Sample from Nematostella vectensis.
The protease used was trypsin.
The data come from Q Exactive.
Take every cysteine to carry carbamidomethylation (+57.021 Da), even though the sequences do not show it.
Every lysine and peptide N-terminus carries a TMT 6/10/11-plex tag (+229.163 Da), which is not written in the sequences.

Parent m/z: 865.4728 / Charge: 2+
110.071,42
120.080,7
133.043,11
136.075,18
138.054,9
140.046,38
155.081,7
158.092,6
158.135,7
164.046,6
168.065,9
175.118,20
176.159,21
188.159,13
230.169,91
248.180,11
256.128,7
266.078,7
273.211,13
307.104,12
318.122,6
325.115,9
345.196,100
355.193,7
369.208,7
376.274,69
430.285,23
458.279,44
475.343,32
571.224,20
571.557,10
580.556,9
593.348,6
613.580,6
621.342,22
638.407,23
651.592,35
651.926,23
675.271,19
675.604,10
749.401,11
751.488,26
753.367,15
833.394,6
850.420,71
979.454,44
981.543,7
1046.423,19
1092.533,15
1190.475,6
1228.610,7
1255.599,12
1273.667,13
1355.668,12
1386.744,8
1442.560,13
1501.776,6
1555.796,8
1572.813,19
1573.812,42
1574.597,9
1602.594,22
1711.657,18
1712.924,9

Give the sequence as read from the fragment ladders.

The neutral mass calculated from the precursor m/z 865.4728 and charge 2+ is 1728.931 Da.

We read the y series from the C-terminus, starting from water plus a proton (19.018):
y1 376.274: +357.256 = K(+229.16)
y2 475.343: +99.069 = V
y3 638.407: +163.064 = Y
y4 751.488: +113.081 = L/I
y6 981.543: +230.055 = tentatively D + D
Gap between the last y ion and the whole peptide (MH+): 748.40 = a stretch that the mass alone does not identify

Take a proton (1.007) as the start and read the b series from the N-terminus:
b1 345.196: +344.189 = D with the terminal +229.16
b2 458.279: +113.083 = L/I
b3 621.342: +163.063 = Y
b4 749.401: +128.059 = Q
b6 979.454: +230.053 = tentatively D + D
b7 1092.533: +113.079 = L/I
b8 1255.599: +163.066 = Y
From the last b ion to the whole peptide (MH+ - H2O): 456.33 = a gap, perhaps K(+229.16) + V

Reading, N- to C-terminus: DLYQ[230.053]LYVK (unresolved stretches are given as masses). Any L could be I.

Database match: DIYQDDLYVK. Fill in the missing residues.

The gap of 230.053 is DD, calculated 230.054.
Whole peptide: calculated 1728.934 Da, measured 1728.931.

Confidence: 99%
What each peak is: y1 = 376.274 | y2 = 475.343 | y3 = 638.407 | y4 = 751.488 | y6 = 981.543 | b1 = 345.196 | b2 = 458.279 | b3 = 621.342 | b4 = 749.401 | b6 = 979.454 | b7 = 1092.533 | b8 = 1255.599 | a2 = 430.285 | a3 = 593.348 | immonium Y = 136.075 | whole tag = 230.169